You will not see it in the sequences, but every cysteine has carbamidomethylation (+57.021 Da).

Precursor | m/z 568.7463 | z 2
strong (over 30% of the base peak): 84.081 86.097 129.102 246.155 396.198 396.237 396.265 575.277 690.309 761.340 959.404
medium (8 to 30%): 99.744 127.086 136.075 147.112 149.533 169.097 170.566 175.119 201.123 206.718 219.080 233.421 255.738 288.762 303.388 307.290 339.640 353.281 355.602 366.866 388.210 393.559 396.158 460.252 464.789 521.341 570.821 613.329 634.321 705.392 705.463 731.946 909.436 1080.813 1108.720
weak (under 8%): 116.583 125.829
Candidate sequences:
  LDM(ox)ADDVDAR - very high, 99%
Chemical formula: C44H73N13O20S; Monoisotopic mass: 1135.4816 Da; Precursor mass error: -3.1 ppm; Bonds covered: 6 of 9; Observed mass: 1135.478 Da
Ion assignments: y_2 at 246.155 | Imm-L/I at 86.097 | y_5 at 575.277 | y_7 at 761.340 | y_6 at 690.309 | y_9-CH4SO at 959.404 | y_4 at 460.252 | a_2 at 201.123 | y_1 at 175.119

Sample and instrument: Origin (species): Schistosoma mansoni. Recorded for this sample: material: esophageal fragment of adult worm; time: adult, 45 days after mouse infection. The enzyme used for digestion was trypsin. Measurements were performed with Q Exactive HF as the instrument.